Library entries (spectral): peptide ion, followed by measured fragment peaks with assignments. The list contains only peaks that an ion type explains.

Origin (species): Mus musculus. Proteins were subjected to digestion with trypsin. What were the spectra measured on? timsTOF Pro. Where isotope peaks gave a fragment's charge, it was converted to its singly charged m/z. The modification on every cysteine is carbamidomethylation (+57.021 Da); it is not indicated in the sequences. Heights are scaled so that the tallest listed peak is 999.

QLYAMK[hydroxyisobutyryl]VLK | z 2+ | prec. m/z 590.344
(214.154, 75) a2
(242.152, 48) b2
(359.271, 42) y3
(388.188, 109) b3-17
(388.248, 45) y6^2
(405.212, 51) b3
(469.779, 55) y7^2
(573.400, 521) y4
(704.438, 922) y5
(775.473, 999) y6
(803.401, 49) b6-18
(804.394, 55) b6-17
(938.539, 436) y7
Match probability: 0.90

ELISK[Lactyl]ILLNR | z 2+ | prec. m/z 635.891
(215.136, 16) a2
(225.126, 13) b2-18
(243.135, 76) b2
(289.163, 43) y2
(338.205, 29) b3-18
(356.221, 37) b3
(385.218, 17) y3-17
(402.245, 330) y3
(425.241, 22) b4-18
(443.246, 62) b4
(458.288, 73) y7^2
(514.827, 89) y8^2
(515.328, 428) y4
(562.362, 24) y9-18^2
(625.353, 60) b5-18
(628.415, 534) y5
(643.364, 90) b5
(738.441, 44) b6-18
(756.464, 41) b6
(811.511, 19) y6-17
(828.530, 293) y6
(851.523, 24) b7-18
(869.535, 97) b7
(898.534, 28) y7-17
(915.563, 999) y7
(964.607, 36) b8-18
(982.620, 27) b8
(1028.643, 218) y8
(1270.772, 531) prec
Match probability: 0.90

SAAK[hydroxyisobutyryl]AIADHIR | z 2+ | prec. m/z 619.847
(286.176, 12) int(AK[hydroxyisobutyryl])
(425.262, 13) y3
(426.237, 10) b4-18
(444.246, 36) b4
(515.282, 45) b5
(540.290, 29) y4
(611.326, 132) y5
(628.366, 19) b6
(724.410, 116) y6
(795.447, 230) y7
(951.486, 12) b9
(1009.578, 83) y8
(1064.578, 10) b10
(1080.618, 121) y9
(1151.660, 24) y10
(1238.688, 999) prec
Match probability: 0.90

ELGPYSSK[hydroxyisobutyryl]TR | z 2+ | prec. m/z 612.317
(215.141, 30) a2
(225.124, 26) b2-18
(276.167, 20) y2
(405.209, 46) y6-18^2
(462.741, 177) y7^2
(490.292, 19) y3
(542.264, 21) b5-18
(547.800, 86) y9^2
(577.330, 199) y4
(664.362, 590) y5
(809.426, 24) y6-18
(827.430, 121) y6
(924.474, 84) y7
(963.494, 16) y8-18
(981.500, 999) y8
(1223.620, 879) prec
Match probability: 0.90